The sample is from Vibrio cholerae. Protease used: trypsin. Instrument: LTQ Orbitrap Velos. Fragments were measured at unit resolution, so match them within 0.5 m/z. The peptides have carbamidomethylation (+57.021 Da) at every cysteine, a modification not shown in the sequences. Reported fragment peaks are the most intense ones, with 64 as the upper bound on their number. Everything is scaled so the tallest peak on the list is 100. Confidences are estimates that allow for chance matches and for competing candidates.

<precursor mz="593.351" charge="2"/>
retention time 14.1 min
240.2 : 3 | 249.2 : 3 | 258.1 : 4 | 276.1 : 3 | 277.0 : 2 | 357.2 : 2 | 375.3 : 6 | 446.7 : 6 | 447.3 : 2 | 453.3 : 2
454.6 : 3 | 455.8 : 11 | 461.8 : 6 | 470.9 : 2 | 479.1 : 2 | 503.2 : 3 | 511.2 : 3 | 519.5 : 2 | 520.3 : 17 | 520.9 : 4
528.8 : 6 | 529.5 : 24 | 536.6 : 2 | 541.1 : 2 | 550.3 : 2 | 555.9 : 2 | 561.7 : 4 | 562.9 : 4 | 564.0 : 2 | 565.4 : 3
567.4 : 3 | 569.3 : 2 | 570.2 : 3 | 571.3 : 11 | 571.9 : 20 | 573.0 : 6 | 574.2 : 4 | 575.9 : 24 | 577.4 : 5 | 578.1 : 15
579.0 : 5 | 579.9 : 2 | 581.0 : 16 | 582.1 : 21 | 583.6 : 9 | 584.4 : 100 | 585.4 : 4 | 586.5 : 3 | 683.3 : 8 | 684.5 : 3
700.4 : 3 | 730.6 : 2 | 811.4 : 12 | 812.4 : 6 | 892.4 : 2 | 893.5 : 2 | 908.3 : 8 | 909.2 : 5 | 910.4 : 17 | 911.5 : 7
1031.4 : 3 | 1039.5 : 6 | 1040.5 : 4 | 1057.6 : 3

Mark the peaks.
584.4 (p-H2O²⁺), 520.3 (b9²⁺), 910.4 (b8), 811.4 (b7), 455.8 (b8²⁺), 683.3 (b6), 911.5 (b8 13C), 1039.5 (b9), 812.4 (b7 13C), 375.3 (y3), 1040.5 (b9 13C), 258.1 (y2-H2O), 276.1 (y2), 570.2 (b5), 503.2 (y4), 684.5 (b6 13C), 892.4 (b8-H2O)

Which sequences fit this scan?
1. ARVENIKVEK (very high, 98%)

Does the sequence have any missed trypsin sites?
Missed cleavage count: 2; located after R2 and K7.

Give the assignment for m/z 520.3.
The signal at m/z 520.3 corresponds to b9²⁺, namely the first 9 residues (ARVENIKVE), charge 2+.

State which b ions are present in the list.
b5, b6, b7, b8 and b9.

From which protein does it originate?
Integration host factor subunit alpha (ihfA, Q9KSN4), residues 89 to 98.